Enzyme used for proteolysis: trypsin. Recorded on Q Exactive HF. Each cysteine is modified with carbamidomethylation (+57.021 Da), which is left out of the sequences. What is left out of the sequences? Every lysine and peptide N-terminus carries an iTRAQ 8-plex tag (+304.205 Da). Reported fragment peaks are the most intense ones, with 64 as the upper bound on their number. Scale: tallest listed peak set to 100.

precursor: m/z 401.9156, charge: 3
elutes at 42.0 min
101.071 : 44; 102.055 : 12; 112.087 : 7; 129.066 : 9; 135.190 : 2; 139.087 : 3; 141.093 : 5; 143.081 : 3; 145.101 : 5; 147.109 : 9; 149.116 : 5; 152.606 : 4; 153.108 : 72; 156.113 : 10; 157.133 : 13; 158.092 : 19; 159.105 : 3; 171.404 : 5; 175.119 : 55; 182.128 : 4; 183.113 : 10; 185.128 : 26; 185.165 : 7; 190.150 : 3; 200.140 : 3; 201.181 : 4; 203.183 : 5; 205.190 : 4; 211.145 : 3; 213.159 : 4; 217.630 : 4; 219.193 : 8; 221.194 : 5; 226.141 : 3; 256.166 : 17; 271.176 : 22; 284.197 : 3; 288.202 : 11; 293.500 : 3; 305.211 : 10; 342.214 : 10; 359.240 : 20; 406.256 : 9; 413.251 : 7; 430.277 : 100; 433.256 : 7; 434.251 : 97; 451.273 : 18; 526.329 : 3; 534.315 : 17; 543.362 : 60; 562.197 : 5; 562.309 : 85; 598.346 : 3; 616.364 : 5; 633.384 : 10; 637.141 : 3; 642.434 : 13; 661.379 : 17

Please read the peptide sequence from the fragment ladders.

With m/z 401.9156 and charge 3+, the precursor has a neutral mass of 1202.725 Da.

y series (read from the C-terminus; start 19.018, water plus a proton):
y1 175.119: +156.101 = R
y2 288.202: +113.083 = L/I
y3 359.240: +71.038 = A
y4 430.277: +71.037 = A
y5 543.362: +113.085 = L/I
y6 642.434: +99.072 = V
Between the last y ion and the whole peptide (MH+): 561.30 = a gap that fits C(+57.02) + P, or E + Q, after taking off the terminal +304.21 (order open)

The b-ion series, read from the N-terminus, with a start of 1.007 (one proton):
b1 434.251: +433.244 = E with the terminal +304.21
b2 562.309: +128.058 = Q
b3 661.379: +99.070 = V

Sequence matched: EQVIAALR (theoretical mass 1202.729 Da). The steps do not tell L from I, so the letters chosen there are not shown by the ladders.

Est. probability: 99%
Assigned peaks:
y4: 430.277
b1: 434.251
b2: 562.309
y5: 543.362
y1: 175.119
immonium Q: 101.071
internal IA: 185.128
y2-NH3: 271.176
y3: 359.240
y1-NH3: 158.092
internal IAA: 256.166
a2: 534.315
b3: 661.379
y6: 642.434
internal IA-CO: 157.133
immonium E: 102.055
y2: 288.202
y3-NH3: 342.214
cleaved tag: 305.211
a3: 633.384
a1: 406.256
y4-NH3: 413.251
internal VI-CO: 185.165
immonium R-NH3: 112.087
internal VI: 213.159
internal AA: 143.081
y5-NH3: 526.329
internal VIA: 284.197